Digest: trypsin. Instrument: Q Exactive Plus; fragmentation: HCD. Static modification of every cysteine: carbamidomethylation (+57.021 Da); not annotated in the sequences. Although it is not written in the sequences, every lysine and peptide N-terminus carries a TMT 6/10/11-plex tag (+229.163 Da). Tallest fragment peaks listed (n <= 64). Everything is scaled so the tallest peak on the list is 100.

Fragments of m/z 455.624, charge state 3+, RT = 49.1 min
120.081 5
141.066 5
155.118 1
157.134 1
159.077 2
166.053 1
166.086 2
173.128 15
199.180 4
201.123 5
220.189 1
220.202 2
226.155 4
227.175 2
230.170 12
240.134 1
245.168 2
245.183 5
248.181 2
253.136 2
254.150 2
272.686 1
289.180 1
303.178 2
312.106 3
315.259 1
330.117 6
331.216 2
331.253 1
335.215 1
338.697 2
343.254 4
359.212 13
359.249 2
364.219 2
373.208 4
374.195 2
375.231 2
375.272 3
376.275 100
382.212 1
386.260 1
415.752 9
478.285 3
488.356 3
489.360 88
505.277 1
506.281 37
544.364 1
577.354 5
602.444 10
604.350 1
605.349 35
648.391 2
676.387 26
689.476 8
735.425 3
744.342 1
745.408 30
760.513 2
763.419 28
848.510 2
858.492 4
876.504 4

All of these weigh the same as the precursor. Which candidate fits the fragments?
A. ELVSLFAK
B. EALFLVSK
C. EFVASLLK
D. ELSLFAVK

EFVASLLK, option C. b and y ion matches: 2 for A, 2 for B, 12 for C and 2 for D.

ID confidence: high, 99%
Ions assigned: 376.275 [y1] | 489.360 [y2] | 245.183 [y2++] | 602.444 [y3] | 689.476 [y4] | 760.513 [y5] | 359.212 [b1] | 506.281 [b2] | 605.349 [b3] | 676.387 [b4] | 763.419 [b5] | 876.504 [b6] | 359.249 [y1-NH3] | 745.408 [b5-H2O] | 858.492 [b6-H2O] | 331.216 [a1] | 478.285 [a2] | 577.354 [a3] | 648.391 [a4] | 735.425 [a5] | 848.510 [a6] | 141.066 [int. AS-H2O] | 159.077 [int. AS] | 173.128 [int. SL-CO] | 199.180 [int. LL-CO] | 201.123 [int. SL] | 227.175 [int. LL] | 120.081 [imm F] | 230.170 [cleaved tag]